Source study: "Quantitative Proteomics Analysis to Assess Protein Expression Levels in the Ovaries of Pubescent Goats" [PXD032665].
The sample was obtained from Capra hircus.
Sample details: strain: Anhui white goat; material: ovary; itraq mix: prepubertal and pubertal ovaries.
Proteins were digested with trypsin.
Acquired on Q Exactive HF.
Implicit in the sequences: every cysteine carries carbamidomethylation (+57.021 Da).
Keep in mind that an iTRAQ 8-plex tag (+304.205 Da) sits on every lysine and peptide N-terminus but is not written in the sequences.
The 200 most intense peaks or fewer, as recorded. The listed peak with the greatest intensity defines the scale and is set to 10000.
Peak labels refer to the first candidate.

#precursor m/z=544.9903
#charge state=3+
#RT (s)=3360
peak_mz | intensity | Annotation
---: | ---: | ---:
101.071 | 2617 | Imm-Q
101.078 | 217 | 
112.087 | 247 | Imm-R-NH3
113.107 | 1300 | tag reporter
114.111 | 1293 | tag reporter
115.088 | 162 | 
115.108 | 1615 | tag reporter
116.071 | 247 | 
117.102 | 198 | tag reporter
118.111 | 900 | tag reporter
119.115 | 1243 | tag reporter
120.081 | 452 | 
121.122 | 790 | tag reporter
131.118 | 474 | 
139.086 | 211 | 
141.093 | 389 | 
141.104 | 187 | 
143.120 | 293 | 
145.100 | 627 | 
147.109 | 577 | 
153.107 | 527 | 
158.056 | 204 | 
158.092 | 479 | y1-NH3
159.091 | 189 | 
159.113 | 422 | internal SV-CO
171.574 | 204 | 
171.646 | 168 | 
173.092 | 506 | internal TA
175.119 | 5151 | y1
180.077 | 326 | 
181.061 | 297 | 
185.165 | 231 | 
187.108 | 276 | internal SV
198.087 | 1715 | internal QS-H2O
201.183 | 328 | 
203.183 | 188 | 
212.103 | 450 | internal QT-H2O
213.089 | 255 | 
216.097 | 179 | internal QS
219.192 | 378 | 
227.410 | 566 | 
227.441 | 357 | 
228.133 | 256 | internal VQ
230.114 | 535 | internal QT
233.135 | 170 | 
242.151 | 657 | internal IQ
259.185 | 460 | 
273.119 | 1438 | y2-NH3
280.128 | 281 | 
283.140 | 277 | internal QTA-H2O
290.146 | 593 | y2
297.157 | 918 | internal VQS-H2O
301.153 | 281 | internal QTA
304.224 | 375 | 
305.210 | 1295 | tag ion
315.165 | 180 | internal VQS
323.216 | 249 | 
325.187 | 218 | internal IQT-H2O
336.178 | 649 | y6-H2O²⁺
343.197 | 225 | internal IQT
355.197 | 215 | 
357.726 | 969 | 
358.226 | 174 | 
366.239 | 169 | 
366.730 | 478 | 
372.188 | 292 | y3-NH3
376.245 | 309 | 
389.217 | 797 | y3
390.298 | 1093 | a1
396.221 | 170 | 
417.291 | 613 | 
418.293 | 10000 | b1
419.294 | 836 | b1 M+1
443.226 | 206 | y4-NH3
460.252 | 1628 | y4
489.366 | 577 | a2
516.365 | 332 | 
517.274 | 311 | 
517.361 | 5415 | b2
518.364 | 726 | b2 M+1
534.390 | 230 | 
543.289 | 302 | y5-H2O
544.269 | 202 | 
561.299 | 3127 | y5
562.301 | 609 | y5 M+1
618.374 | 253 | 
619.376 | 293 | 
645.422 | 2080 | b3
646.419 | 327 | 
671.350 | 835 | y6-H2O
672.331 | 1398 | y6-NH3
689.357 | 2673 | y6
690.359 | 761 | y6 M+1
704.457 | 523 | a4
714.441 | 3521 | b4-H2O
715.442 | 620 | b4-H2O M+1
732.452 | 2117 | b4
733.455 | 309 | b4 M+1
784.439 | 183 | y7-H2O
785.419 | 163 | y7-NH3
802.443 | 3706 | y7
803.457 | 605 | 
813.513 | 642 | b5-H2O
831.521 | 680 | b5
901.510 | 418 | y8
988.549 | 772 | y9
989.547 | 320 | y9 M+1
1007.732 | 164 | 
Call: LVQSVIQTAVDR (confident, 99%)
Modifications: only the fixed ones
Chemical formula: C64[13C]7H125N20[15N]O22
Mass error: -1.4 ppm
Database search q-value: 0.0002